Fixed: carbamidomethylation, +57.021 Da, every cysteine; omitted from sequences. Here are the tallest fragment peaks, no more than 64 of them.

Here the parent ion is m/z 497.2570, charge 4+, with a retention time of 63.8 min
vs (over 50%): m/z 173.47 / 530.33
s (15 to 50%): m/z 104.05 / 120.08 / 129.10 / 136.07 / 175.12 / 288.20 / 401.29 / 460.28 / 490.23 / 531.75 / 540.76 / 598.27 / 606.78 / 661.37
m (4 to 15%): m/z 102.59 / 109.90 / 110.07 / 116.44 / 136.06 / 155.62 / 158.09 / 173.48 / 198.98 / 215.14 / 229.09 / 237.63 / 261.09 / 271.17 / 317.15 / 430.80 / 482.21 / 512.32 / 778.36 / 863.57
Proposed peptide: NNKDSHSLTTNIMEILR
Chance of being right: 0.90
Alternatives: n/a
Mods: none
Calculated monoisotopic mass: 1985.0000 Da
Backbone bonds with an ion: 7 of 16
Protein: Fibrinogen alpha chain (FGA, P02671)
Precursor neutral mass: 1984.999 Da
Residues whose order the peaks leave open: K3-N11
Peak assignments: Imm-M 104.05, Imm-H 110.07, y1-NH3 158.09, y1 175.12, internal LT 215.14, b2 229.09, internal ME 261.09, y2-NH3 271.17, y2 288.20, y3 401.29, b9-H2O²⁺ 490.23, y4-H2O 512.32, y4 530.33, b10-H2O²⁺ 540.76, b11-NH3²⁺ 598.27, b11²⁺ 606.78, y5 661.37

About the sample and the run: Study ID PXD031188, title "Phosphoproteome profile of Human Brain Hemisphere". Material from Homo sapiens was analysed. Phosphoproteome map of neuroanatomical regions of the human brain, comparing left and right hemispheres and regions. Tissue from each region and hemisphere was phospho-enriched and analysed by label-free LC-MS/MS. Tissue lysis with protease/phosphatase inhibitors, DTT/iodoacetamide, trypsin digestion, desalting, TiO2 phosphopeptide enrichment; label-free LC-MS/MS on Orbitrap Fusion, MaxQuant analysis. Recorded for this sample: material: brain, cerebellar vermis; hemisphere: left; extract: TiO2 phosphopeptide enrichment. Digestion: trypsin. MS/MS on Orbitrap Fusion, fragmentation by HCD.